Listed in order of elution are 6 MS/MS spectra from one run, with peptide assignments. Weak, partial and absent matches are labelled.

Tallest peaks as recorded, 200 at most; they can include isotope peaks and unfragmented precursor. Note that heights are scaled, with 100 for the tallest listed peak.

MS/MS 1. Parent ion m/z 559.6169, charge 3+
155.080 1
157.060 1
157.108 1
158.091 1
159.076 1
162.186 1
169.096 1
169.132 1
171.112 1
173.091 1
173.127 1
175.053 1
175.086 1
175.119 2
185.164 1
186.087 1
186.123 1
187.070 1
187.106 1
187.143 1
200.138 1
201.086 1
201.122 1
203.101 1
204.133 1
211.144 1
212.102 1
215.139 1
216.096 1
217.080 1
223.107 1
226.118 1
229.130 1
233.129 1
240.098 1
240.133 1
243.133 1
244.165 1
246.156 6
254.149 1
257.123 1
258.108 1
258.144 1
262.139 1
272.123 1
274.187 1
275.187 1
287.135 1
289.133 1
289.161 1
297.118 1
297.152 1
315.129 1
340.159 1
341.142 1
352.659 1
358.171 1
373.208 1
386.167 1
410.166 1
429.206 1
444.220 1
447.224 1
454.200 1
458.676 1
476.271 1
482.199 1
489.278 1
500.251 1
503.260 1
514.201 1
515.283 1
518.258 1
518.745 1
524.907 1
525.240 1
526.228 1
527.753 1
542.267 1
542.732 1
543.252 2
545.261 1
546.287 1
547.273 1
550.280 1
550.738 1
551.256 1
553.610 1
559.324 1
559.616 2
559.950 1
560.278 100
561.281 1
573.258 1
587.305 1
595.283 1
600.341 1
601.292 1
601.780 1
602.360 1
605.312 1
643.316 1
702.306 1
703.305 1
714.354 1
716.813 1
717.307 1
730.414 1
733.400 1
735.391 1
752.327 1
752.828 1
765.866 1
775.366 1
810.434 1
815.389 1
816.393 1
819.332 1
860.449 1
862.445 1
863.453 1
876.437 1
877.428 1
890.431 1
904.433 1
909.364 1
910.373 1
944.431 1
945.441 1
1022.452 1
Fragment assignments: y2 at 262.139, y4 at 476.271, y5 at 605.312, y6 at 733.400, y7 at 862.445, b2 at 159.076, b3(2+) at 158.091, b4 at 444.220, b5 at 573.258, b5(2+) at 287.135, b6 at 702.306, b7 at 815.389, b8 at 944.431, b10(2+) at 601.292, b13(2+) at 765.866, y5-H2O at 587.305, b9-H2O(2+) at 527.753, precursor-H2O(3+) at 553.610, precursor(3+) at 559.616, precursor(3+)+i at 559.950, b6+i at 703.305, b7+i at 816.393, y7+i at 863.453, b8+i at 945.441
Rank 1: ASREEEIEKETLDK
Confidence: fairly confident
Backbone bonds with an ion: 11 of 13

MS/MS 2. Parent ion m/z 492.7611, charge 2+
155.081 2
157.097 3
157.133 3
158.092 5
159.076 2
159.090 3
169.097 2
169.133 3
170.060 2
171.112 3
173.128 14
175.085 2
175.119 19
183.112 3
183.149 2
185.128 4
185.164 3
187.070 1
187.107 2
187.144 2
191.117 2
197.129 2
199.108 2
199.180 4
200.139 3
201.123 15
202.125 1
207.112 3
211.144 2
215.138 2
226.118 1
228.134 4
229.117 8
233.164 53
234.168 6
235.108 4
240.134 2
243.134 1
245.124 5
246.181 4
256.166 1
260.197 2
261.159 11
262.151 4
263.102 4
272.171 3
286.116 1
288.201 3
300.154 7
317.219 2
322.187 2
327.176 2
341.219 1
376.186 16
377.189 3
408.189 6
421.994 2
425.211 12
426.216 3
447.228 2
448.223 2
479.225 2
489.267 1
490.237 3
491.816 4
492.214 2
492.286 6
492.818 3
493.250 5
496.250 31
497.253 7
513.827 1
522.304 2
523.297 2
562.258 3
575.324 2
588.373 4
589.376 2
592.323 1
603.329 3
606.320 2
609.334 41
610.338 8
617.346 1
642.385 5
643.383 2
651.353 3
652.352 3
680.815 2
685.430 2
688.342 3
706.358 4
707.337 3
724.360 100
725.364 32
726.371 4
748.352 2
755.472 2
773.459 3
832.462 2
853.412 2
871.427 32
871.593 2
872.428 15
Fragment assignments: y1 at 175.119, y2 at 262.151, y3 at 425.211, y4 at 496.250, y5 at 609.334, y6 at 724.360, y7 at 871.427, b2 at 261.159, b3 at 376.186, b4 at 489.267, y1-NH3 at 158.092, y2-NH3 at 245.124, y3-NH3 at 408.189, y4-NH3 at 479.225, y6-NH3 at 707.337, y7-H2O at 853.412, a2 at 233.164, LA-CO internal at 157.133, LA internal at 185.128, DL-CO internal at 201.123, AY-CO internal at 207.112, DL internal at 229.117, AY internal at 235.108, FD internal at 263.102, DLA internal at 300.154, DL-CO internal+i at 202.125, a2+i at 234.168, b3+i at 377.189, y3+i at 426.216, y4+i at 497.253, y5+i at 610.338, y6+i at 725.364, y6+2i at 726.371, y7+i at 872.428
Rank 1: LFDLAYSR
Confidence: confident
Backbone bonds with an ion: 7 of 7

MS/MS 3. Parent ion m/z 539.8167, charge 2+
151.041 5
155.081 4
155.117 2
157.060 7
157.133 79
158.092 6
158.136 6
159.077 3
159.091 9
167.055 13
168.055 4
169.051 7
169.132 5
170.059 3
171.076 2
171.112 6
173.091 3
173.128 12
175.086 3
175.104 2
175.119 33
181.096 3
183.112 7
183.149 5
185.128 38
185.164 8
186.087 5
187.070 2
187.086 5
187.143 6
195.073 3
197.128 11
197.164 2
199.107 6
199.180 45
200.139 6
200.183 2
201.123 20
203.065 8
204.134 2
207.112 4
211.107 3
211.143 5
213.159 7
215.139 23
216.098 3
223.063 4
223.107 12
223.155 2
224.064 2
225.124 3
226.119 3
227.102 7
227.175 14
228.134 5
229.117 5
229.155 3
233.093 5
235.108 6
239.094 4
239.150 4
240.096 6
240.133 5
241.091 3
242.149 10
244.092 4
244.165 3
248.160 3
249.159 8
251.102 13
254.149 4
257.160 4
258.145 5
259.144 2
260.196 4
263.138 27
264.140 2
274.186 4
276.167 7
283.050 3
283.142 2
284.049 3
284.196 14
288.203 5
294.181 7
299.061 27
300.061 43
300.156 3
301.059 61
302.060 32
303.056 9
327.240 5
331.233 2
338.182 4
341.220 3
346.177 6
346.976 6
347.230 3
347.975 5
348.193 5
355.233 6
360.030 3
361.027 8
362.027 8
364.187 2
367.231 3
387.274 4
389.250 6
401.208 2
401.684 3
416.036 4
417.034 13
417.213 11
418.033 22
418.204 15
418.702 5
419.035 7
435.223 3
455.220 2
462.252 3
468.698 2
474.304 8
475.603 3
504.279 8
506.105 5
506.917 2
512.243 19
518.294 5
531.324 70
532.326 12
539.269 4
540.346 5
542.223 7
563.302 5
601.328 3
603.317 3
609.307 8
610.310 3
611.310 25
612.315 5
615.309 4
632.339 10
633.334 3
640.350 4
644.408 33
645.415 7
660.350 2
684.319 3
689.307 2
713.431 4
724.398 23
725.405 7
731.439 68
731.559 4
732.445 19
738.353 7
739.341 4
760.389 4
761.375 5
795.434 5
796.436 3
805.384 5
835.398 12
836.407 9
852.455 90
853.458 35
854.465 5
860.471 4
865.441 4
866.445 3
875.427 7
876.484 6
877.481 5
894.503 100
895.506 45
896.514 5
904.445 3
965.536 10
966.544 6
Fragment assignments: y1 at 175.119, y2 at 274.186, y3 at 387.274, y4 at 474.304, y5 at 531.324, y6 at 644.408, y7 at 731.439, y8 at 894.503, b2 at 185.128, b3 at 348.193, b4 at 435.223, y1-NH3 at 158.092, y2-NH3 at 257.160, y7-H2O at 713.431, b4-H2O at 417.213, a2 at 157.133, SLG-H2O internal at 240.133, SLG internal at 258.145, IYS-H2O internal at 346.177, IYS internal at 364.187, a2+i at 158.136, y5+i at 532.326, y6+i at 645.415, y7+i at 732.445, y8+i at 895.506, y8+2i at 896.514
Rank 1: AIYSLGSIVR
Confidence: confident
Backbone bonds with an ion: 8 of 9
Protein: Gamma carbonic anhydrase 2, mitochondrial (LOC104221767, A0A1U7VXU5)
Protein positions: 7-16

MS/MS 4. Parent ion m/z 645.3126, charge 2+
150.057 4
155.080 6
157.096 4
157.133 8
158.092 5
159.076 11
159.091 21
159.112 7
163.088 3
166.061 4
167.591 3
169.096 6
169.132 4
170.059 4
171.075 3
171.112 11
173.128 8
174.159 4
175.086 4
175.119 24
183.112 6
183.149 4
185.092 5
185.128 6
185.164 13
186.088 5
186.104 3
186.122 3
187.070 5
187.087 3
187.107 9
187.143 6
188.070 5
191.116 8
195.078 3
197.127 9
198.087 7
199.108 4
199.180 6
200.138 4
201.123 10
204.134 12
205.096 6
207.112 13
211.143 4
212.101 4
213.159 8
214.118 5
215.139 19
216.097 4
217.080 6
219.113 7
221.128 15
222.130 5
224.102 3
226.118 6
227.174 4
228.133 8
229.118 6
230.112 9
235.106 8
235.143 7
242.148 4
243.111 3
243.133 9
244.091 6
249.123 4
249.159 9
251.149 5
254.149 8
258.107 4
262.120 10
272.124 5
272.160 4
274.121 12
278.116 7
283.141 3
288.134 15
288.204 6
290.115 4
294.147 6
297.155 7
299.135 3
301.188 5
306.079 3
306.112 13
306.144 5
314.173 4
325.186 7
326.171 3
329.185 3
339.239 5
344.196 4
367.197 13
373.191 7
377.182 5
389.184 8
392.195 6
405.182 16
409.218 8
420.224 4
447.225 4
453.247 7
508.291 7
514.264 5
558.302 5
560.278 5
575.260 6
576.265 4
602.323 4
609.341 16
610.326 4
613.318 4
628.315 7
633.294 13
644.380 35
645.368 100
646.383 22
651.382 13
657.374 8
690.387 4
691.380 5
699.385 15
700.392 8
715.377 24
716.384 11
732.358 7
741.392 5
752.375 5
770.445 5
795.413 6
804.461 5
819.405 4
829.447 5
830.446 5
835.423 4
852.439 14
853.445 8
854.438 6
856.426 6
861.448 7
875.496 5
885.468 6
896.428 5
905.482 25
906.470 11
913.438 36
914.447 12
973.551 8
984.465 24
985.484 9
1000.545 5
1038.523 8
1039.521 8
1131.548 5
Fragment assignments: y2 at 204.134, y3 at 367.197, y4 at 514.264, y6 at 741.392, y8 at 913.438, y10 at 1131.548, b2 at 159.076, b3 at 306.144, b4 at 377.182, y2-H2O at 186.122, y2-NH3 at 187.107, b3-H2O at 288.134, y8+i at 914.447
Rank 1: ASFAGDLNFYGK
Confidence: confident
Backbone bonds with an ion: 7 of 11

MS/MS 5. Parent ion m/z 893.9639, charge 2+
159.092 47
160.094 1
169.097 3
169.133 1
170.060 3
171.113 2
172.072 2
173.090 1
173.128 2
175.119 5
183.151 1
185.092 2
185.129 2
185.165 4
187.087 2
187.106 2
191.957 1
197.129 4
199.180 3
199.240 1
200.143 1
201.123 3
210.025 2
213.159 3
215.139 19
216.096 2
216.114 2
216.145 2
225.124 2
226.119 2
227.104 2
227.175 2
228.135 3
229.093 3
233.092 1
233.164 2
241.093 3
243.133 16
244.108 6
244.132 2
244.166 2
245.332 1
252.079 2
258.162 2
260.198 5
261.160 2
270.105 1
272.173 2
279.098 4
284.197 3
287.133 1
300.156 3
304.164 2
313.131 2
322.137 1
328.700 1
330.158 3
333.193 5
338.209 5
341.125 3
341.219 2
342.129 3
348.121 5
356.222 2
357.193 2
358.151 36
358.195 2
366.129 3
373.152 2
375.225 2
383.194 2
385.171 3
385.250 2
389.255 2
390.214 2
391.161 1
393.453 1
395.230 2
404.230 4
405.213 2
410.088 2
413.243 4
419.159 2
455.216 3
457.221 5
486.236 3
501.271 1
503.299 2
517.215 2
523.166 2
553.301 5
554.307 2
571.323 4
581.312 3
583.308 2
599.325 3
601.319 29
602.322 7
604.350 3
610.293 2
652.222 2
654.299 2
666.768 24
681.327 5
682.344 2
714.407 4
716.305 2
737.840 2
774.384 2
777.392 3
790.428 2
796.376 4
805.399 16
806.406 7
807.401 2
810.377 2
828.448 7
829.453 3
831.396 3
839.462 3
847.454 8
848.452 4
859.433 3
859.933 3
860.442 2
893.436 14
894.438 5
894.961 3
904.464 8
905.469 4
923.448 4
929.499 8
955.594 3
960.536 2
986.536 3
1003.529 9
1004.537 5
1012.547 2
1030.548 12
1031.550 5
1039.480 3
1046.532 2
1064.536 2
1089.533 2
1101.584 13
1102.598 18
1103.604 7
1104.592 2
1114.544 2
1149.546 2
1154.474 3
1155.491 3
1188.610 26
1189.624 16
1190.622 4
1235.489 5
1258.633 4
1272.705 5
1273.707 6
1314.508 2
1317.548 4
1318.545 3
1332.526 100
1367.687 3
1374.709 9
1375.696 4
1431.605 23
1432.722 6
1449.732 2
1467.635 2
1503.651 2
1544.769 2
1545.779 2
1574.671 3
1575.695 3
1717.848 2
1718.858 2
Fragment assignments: y2 at 260.198, y3 at 375.225, y5 at 601.319, y6 at 714.407, y7 at 828.448, y8 at 929.499, y9 at 1030.548, y10 at 1101.584, y11 at 1188.610, y12 at 1374.709, y14 at 1544.769, b2 at 243.133, b3 at 356.222, b4 at 413.243, b5 at 599.325, y3-NH3 at 358.195, y5-H2O at 583.308, y9-H2O at 1012.547, b2-H2O at 225.124, b3-H2O at 338.209, b4-H2O at 395.230, b5-H2O at 581.312, a2 at 215.139, a5 at 571.323, ILG internal at 284.197, PED internal at 342.129, LGW internal at 357.193, LPED internal at 455.216, imm W at 159.092, imm W+i at 160.094, a2+i at 216.145, y5+i at 602.322, y7+i at 829.453, y9+i at 1031.550, y11+i at 1189.624, y11+2i at 1190.622, y14+i at 1545.779
Rank 1: EILGWSATTNLPEDLK
Confidence: confident
Backbone bonds with an ion: 12 of 15

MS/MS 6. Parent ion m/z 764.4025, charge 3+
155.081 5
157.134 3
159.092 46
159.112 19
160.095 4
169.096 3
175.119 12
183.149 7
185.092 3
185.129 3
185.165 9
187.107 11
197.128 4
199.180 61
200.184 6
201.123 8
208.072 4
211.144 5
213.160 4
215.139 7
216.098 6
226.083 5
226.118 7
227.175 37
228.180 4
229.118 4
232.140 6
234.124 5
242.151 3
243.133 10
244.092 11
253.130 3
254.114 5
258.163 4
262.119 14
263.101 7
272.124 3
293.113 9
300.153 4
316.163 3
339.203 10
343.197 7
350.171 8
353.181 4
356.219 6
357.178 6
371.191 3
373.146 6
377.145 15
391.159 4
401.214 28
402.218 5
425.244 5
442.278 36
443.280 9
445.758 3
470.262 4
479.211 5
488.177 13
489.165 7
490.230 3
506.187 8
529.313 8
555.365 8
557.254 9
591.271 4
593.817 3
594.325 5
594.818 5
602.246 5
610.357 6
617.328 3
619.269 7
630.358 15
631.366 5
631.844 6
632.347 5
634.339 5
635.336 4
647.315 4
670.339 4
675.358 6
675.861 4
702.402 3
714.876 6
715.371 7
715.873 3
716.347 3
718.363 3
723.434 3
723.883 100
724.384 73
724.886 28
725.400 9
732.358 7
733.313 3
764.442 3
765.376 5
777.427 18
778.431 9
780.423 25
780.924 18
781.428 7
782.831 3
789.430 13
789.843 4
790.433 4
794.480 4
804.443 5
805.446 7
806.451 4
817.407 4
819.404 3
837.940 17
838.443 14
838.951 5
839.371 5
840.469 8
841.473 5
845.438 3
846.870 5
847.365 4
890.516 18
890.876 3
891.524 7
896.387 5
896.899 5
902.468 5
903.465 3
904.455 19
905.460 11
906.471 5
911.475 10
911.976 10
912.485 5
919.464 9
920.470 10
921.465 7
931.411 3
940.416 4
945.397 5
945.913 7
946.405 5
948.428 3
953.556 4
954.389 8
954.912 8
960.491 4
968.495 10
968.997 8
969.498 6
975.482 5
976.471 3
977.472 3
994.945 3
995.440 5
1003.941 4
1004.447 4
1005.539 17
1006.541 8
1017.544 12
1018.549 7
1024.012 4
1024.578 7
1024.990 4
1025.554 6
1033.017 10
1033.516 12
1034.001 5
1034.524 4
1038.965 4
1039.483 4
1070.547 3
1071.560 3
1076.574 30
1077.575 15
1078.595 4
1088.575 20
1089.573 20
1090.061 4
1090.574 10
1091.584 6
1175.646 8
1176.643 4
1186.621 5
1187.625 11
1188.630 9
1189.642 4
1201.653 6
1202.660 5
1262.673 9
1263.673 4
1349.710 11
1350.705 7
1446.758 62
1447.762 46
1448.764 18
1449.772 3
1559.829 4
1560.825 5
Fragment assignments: y1 at 175.119, y3 at 401.214, y4 at 529.313, y5 at 630.358, y6 at 777.427, y7 at 890.516, y7(2+) at 445.758, y8 at 1005.539, y9 at 1076.574, y10 at 1175.646, y11 at 1262.673, y11(2+) at 631.844, y12 at 1349.710, y12(2+) at 675.358, y13 at 1446.758, y13(2+) at 723.883, y14(2+) at 780.423, y15(2+) at 837.940, y16(2+) at 911.475, y17(2+) at 968.495, y18(2+) at 1033.017, b2 at 227.175, b3 at 356.219, b4 at 470.262, b5 at 617.328, b6 at 732.358, b7 at 845.438, y13-H2O(2+) at 714.876, y13-NH3(2+) at 715.371, y16-H2O(2+) at 902.468, y18-H2O(2+) at 1024.012, a2 at 199.180, IP-CO internal at 183.149, PS internal at 185.092, DI-CO internal at 201.123, IP internal at 211.144, LE-CO internal at 215.139, EN-CO internal at 216.098, EN-H2O internal at 226.083, DI internal at 229.118, NF-CO internal at 234.124, LE internal at 243.133, EN internal at 244.092, PSS-H2O internal at 254.114, NF internal at 262.119, FD internal at 263.101, PSS internal at 272.124, LEN internal at 357.178, PSSV internal at 371.191, NFD internal at 377.145, ENF internal at 391.159, NFDI internal at 490.230, ENFD internal at 506.187, PSSVAD internal at 557.254, a2+i at 200.184, b2+i at 228.180, y3+i at 402.218, y5+i at 631.366, y11(2+)+i at 632.347, y12(2+)+i at 675.861, y13-NH3(2+)+i at 715.873, y13(2+)+i at 724.384, y13(2+)+2i at 724.886, y6+i at 778.431, y14(2+)+i at 780.924, y14(2+)+2i at 781.428, y15(2+)+i at 838.443, y15(2+)+2i at 838.951, y7+i at 891.524, y16(2+)+i at 911.976, y16(2+)+2i at 912.485, y17(2+)+i at 968.997, y17(2+)+2i at 969.498, y8+i at 1006.541, y18(2+)+i at 1033.516, y9+i at 1077.575, y10+i at 1176.643, y11+i at 1263.673, y12+i at 1350.705, y13+i at 1447.762, y13+2i at 1448.764, y13+3i at 1449.772
Rank 1: ILENFDIPSSVADLFTKPER
Confidence: tentative
Next best: ILENFDLPSSVADLFTKPER [tentative]
Likely interfering peptide: SVYEPLQTGLIAIDSM(ox)IPIGR, 3+, precursor 763.74. Ions: b2 at 187.107, y2 at 232.140, b3 at 350.171, y4 at 442.278, b4 at 479.211, y5 at 555.365, y6 at 702.402, y7 at 789.430, b7 at 817.407, y8 at 904.455, b9 at 975.482, y9 at 1017.544, y10 at 1088.575, b11 at 1201.653

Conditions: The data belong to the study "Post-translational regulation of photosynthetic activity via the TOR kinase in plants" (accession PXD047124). Organism(s): Nicotiana benthamiana. The study asks how TOR kinase regulates the chloroplast ppGpp synthase RSH3. Proteomic runs in Nicotiana benthamiana leaves test proximity labelling of proteins by TurboID-LST8 against a TurboID-YFP control (with or without co-expressed RSH3-GFP, 30 min or 2 h biotin). They also map phosphosites on immunoprecipitated RSH3 N-terminal region-GFP after TOR inhibition with AZD-8055 or a mock control. The sample: material: leaf; treatment: biotin labelling; time: 30 min; extract: streptavidin enrichment of biotinylated proteins. Enzyme: trypsin. Measured on Q Exactive (HCD).